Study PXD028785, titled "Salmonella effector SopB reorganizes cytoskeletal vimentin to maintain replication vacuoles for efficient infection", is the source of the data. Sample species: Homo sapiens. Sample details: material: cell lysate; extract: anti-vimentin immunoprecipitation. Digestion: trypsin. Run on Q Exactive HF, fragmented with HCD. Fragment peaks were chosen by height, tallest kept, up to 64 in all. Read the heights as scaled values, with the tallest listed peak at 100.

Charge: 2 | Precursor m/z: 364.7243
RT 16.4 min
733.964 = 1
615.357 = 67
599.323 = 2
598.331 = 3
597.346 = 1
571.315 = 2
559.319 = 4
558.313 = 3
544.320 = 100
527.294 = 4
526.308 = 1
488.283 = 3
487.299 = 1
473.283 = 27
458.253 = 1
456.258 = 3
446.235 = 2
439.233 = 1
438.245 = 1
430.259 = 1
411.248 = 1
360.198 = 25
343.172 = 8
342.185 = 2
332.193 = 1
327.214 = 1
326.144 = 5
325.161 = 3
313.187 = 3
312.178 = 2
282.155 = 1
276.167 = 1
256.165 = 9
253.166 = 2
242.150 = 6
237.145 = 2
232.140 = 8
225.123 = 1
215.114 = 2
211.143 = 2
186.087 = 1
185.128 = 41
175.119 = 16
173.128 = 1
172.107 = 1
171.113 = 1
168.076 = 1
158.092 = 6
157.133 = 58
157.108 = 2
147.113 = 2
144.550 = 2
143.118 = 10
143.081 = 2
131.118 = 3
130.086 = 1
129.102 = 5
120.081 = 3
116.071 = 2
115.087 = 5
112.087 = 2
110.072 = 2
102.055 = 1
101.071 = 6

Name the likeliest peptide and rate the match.
LAALQGR, confident

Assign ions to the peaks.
{"y1": 175.119, "y2": 232.140, "y3": 360.198, "y4": 473.283, "y4(2+)": 237.145, "y5": 544.320, "y6": 615.357, "b2": 185.128, "b3": 256.165, "y1-H2O": 157.108, "y1-NH3": 158.092, "y2-NH3": 215.114, "y3-H2O": 342.185, "y3-NH3": 343.172, "y4-NH3": 456.258, "y5-NH3": 527.294, "y6-NH3": 598.331, "a2": 157.133, "internal AA-CO": 115.087, "internal AA": 143.081, "internal QG": 186.087, "internal LQ": 242.150, "internal ALQ": 313.187, "immonium Q": 101.071, "immonium R-NH3": 112.087}

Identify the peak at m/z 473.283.
Assignment for m/z 473.283: y4, i.e. the last 4 residues (LQGR), charge 1+.